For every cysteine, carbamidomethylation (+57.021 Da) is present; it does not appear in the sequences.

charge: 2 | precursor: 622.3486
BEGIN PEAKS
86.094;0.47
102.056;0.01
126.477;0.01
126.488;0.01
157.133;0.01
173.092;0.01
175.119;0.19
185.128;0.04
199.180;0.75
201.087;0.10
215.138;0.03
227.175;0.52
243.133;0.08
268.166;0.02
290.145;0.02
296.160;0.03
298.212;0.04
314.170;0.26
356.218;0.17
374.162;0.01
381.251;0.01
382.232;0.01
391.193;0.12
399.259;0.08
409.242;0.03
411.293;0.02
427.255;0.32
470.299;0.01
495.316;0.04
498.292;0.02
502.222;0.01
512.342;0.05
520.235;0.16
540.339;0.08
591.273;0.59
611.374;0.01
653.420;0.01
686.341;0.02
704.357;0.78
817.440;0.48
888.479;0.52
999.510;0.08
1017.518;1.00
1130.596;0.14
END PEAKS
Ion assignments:
102.056: imm. E
157.133: internal AI-CO
173.092: internal EA-CO
175.119: y1
185.128: internal AI
199.180: a2
201.087: internal EA
215.138: internal LE-CO
227.175: b2
243.133: internal LE
290.145: y2
296.160: internal LEA-H2O
298.212: internal AIL
314.170: internal LEA
356.218: b3
391.193: y3
399.259: a4
409.242: b4-H2O
427.255: b4
502.222: y4-H2O
512.342: a5
520.235: y4
540.339: b5
591.273: y5
653.420: b6
686.341: y6-H2O
704.357: y6
817.440: y7
888.479: y8
999.510: y9-H2O
1017.518: y9
1130.596: y10
Rank 1: ILEAILAETDR
Confidence in the match: firm
Competing matches: none close
PTMs: none
Molecular formula: C54H94N14O19
Monoisotopic mass: 1242.6820 Da
Error: +0.5 ppm
Explained intensity: 91%
Bonds covered: 10 of 10
Protein: Importin N-terminal domain-containing protein (SMACR_03526, A0A8S9A677)
Residues: 106-116
Order taken from the database: none

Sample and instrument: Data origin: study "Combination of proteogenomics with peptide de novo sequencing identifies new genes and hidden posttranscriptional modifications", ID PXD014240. Sampled organism(s): Sordaria macrospora. Recorded for this sample: strain: R19027 (wild type); genotype: wild type; genome: PRJNA391581; material: mycelium; time: 7 days; medium: BMM liquid medium; method: trypsin digestion, pH 8. Digestion was done with trypsin.